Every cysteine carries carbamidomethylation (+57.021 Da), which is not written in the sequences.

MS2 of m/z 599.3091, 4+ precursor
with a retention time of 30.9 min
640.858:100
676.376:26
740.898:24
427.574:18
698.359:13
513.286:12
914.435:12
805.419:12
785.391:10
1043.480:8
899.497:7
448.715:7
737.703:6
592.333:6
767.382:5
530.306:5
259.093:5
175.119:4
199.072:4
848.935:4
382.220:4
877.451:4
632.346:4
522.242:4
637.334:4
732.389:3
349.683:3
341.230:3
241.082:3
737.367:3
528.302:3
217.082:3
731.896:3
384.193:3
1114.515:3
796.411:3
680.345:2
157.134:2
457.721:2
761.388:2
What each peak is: y1 at 175.12, y9 at 899.50, y10++ at 528.30, y11++ at 592.33, y12++ at 640.86, y12+++ at 427.57, y13++ at 676.38, y14++ at 740.90, y15++ at 805.42, y16++ at 848.94, y17++ at 877.45, b3 at 341.23, b7 at 698.36, b7++ at 349.68, b8 at 785.39, b9 at 914.44, b9++ at 457.72, b10 at 1043.48, b10++ at 522.24, b11 at 1114.52, y12-NH3++ at 632.35, y14-H2O++ at 731.90, y14-NH3++ at 732.39, y15-H2O++ at 796.41, b7-H2O at 680.35, b8-H2O at 767.38, b8-H2O++ at 384.19, b9-H2O++ at 448.72, int. SE-H2O at 199.07, int. SE at 217.08, int. EE-H2O at 241.08, int. EE at 259.09, int. PQR at 382.22
ID: RLAGDQGSEEAPQRPPASSATLR, 99%
Elemental formula: C98H164N34O36
Calculated monoisotopic mass: 2393.2047 Da
Protein: Protocadherin-12 (PCDH12, Q9NPG4)
Position in protein: 889-911
Taxon: Homo sapiens
Neutral mass: 2393.207 Da
Order not fixed by the main ion series: R1-A3, G4-Q6, P15-L22

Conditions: Sample organism: Homo sapiens. MS2 fragmentation method: HCD.